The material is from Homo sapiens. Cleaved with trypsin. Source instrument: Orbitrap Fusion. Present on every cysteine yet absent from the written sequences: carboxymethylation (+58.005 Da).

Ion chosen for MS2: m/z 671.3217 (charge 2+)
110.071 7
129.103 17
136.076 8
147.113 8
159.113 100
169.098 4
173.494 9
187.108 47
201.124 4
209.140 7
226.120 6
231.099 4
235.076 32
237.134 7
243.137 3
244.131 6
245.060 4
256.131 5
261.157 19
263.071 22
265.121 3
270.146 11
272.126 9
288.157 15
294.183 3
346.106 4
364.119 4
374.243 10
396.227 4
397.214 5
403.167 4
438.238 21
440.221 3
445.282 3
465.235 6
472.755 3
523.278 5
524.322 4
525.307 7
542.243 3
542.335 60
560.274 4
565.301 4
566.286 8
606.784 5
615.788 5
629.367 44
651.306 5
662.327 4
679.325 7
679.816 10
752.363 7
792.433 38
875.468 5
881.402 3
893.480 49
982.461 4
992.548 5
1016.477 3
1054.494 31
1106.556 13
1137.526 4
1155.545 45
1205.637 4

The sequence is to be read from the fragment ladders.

The uncharged mass of the precursor at m/z 671.3217 (2+) is 1340.629 Da.

Start at 19.018 (water plus a proton) and follow the y series from the C-terminus:
y1 147.113: +128.095 = K
y2 261.157: +114.044 = N
y3 374.243: +113.086 = L/I
y4 445.282: +71.039 = A
y5 542.335: +97.053 = P
y6 629.367: +87.032 = S
y7 792.433: +163.066 = Y
y8 893.480: +101.047 = T
y9 1054.494: +161.014 = C(+58.01)
y10 1155.545: +101.051 = T
Subtract the last y ion from the whole peptide (MH+): 186.09 = a gap that may be W, or S + V (this step gives no order)

From a start of one proton (1.007), the b ions read from the N-terminal end:
b2 187.108: +186.101 = a gap that may be S + V (this step gives no order)
b3 288.157: +101.049 = T

So far the sequence reads [186.101 Da]TCTYSPALNK, with masses in place of the unread parts. L is written for L/I.

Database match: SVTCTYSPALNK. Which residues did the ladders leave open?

186.101 = SV (calculated 186.100)
Whole peptide: calculated 1340.628 Da, measured 1340.629.

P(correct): 99%
Peak assignments:
147.113	y1
261.157	y2
374.243	y3
445.282	y4
542.335	y5
629.367	y6
792.433	y7
893.480	y8
1054.494	y9
1155.545	y10
187.108	b2
288.157	b3
129.103	y1-H2O
244.131	y2-NH3
525.307	y5-NH3
875.468	y8-H2O
438.238	y8-H2O++
1137.526	y10-H2O
169.098	b2-H2O
270.146	b3-H2O
159.113	a2
662.327	precursor-H2O++
201.124	internal-VT
235.076	internal-TC-CO
245.060	internal-TC-H2O
256.131	internal-SPA
263.071	internal-TC
265.121	internal-TY
364.119	internal-TCT
396.227	internal-PALN
136.076	Imm-Y